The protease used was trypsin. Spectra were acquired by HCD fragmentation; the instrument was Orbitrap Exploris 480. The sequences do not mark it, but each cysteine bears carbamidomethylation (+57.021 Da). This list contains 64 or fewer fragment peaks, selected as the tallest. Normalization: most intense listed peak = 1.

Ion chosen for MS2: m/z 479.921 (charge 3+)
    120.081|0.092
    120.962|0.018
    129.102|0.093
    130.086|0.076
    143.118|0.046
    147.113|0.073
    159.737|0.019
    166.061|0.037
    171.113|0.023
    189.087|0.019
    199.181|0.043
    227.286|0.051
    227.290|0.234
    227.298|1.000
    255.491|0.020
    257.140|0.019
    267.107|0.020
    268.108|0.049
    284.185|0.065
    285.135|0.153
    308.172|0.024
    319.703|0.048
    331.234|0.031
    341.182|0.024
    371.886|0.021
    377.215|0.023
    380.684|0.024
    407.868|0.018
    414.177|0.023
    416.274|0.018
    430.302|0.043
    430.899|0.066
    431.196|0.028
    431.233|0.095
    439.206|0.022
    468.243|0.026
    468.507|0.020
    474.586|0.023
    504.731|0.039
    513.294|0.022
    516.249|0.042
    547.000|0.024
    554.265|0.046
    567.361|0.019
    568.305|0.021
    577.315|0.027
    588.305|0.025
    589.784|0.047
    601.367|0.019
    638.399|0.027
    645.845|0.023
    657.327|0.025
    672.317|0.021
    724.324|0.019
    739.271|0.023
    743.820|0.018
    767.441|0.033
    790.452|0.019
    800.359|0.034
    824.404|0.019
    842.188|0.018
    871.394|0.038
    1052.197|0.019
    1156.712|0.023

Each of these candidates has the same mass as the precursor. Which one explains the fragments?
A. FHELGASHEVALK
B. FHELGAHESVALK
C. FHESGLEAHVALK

Best fit: C
The counts of b and y ions that match are 10 for A, 10 for B and 17 for C.

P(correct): 0.99
Labelled peaks:
120.081  Imm-F
129.102  y1-H2O
130.086  y1-NH3
147.113  y1
257.140  a2
284.185  y5++
285.135  b2
308.172  int(AHV)
319.703  y6++
331.234  y3
414.177  b3
430.302  y4
430.899  y12+++
431.233  y12+++ isotope
504.731  b9++
554.265  b10++
567.361  y5
568.305  y11-H2O++
577.315  y11++
589.784  b11++
638.399  y6
645.845  y12++
767.441  y7
800.359  b7
871.394  b8